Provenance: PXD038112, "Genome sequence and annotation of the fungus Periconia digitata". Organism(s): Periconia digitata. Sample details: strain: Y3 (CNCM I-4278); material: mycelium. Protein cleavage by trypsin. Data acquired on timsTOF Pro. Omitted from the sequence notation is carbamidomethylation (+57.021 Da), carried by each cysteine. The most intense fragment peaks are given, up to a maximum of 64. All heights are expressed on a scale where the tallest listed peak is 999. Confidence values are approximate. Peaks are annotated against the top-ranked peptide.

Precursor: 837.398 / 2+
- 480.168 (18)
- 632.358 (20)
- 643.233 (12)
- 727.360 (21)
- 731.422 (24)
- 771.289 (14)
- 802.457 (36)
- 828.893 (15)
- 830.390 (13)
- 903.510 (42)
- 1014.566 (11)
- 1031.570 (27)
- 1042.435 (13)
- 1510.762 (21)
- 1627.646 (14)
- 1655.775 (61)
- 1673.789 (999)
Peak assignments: y6 632.358, y7 +V 731.422, y8 +A 802.457, y9 +T 903.510, y10 +Q 1031.570, y14^2+ 727.360, b5 480.168, b6 +Y 643.233, b7 +Q 771.289, b10 +TAV 1042.435, prec-NH3^2+ 828.893, prec 1673.789
Rank 1: YGSGDYQTAVDLVASK [confident]
Modifications: none
Elemental formula: C73H112N18O27
Intensity explained: 91%
Species: Periconia digitata
Observed mass: 1672.781 Da